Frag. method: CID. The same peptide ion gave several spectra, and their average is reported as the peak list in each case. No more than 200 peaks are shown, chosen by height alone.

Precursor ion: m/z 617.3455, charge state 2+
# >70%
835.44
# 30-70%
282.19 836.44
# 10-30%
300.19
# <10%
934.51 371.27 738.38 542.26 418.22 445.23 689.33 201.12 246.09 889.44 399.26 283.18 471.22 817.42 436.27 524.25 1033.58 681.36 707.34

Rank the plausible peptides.
ISVVPGSSAAAFK
Certainty: very strong, 99%

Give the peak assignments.
436.27 [y4+] | 681.36 [y7+] | 738.38 [y8+] | 835.44 [y9+] | 418.22 [y9++] | 934.51 [y10+] | 1033.58 [y11+] | 201.12 [b2+] | 300.19 [b3+] | 399.26 [b4+] | 817.42 [y9-H2O+] | 282.19 [b3-H2O+] | 371.27 [a4+] | 471.22 [int PGSSAA] | 836.44 [y9+ isotope]